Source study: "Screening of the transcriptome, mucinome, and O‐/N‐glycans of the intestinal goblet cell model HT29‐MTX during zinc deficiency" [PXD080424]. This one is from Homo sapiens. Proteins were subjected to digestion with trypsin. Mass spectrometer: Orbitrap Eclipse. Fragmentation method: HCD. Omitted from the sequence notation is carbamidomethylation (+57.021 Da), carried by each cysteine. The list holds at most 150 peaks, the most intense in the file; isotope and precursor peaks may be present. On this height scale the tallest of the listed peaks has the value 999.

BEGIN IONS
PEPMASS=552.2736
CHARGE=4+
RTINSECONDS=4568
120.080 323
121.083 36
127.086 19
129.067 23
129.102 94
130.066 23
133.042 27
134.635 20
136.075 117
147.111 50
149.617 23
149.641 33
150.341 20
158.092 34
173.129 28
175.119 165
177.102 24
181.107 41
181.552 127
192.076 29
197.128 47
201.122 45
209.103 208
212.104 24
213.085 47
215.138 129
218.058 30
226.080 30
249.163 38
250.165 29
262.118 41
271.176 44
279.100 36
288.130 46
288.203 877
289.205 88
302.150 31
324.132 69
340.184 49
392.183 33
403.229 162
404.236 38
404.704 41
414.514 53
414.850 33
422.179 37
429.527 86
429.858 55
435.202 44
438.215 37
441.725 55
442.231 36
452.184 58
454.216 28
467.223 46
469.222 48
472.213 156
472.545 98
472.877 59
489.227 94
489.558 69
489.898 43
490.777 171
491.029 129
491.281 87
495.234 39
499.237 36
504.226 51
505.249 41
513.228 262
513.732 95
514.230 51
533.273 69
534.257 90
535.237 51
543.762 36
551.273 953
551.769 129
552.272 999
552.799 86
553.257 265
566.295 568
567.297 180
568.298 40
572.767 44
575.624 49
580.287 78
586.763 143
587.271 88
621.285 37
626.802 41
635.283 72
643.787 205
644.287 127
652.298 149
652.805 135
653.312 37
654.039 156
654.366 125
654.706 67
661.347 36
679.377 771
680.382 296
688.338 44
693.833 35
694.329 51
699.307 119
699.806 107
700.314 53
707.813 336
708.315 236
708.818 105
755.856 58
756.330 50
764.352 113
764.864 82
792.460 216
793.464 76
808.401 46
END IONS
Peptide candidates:
1) AHDQKVEGCFNQLLYDIR [99%]
Modifications: only the fixed ones
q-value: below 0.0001
Source protein: Tetraspanin-1 (TSPAN1, O60635)
Location: 192-209
Assignments:
* 175.12 = y1
* 288.20 = y2
* 403.23 = y3
* 566.30 = y4
* 679.38 = y5
* 792.46 = y6
* 209.10 = b2
* 324.13 = b3
* 452.18 = b4
* 580.29 = b5
* 340.18 = b6(2+)
* 808.40 = b7
* 404.70 = b7(2+)
* 513.23 = b9(2+)
* 586.76 = b10(2+)
* 643.79 = b11(2+)
* 429.53 = b11(3+)
* 707.81 = b12(2+)
* 472.21 = b12(3+)
* 764.35 = b13(2+)
* 158.09 = y1-NH3
* 271.18 = y2-NH3
* 755.86 = y12-NH3(2+)
* 661.35 = b6-H2O
* 504.23 = b9-H2O(2+)
* 635.28 = b11-NH3(2+)
* 699.31 = b12-NH3(2+)
* 181.11 = a2
* 552.27 = prec(4+)
* 218.06 = int. GC
* 262.12 = int. FN
* 279.10 = int. YD
* 392.18 = int. LYD
* 120.08 = imm F
* 133.04 = imm C(cam)
* 136.08 = imm Y
* 121.08 = imm F iso1
* 289.21 = y2 iso1
* 404.24 = y3 iso1
* 429.86 = b11(3+) iso1
* 472.55 = b12(3+) iso1
* 472.88 = b12(3+) iso2
* 513.73 = b9(2+) iso1
* 514.23 = b9(2+) iso2
* 567.30 = y4 iso1
* 568.30 = y4 iso2
* 644.29 = b11(2+) iso1
* 680.38 = y5 iso1
* 699.81 = b12-NH3(2+) iso1
* 700.31 = b12-NH3(2+) iso2
* 708.32 = b12(2+) iso1
* 708.82 = b12(2+) iso2
* 793.46 = y6 iso1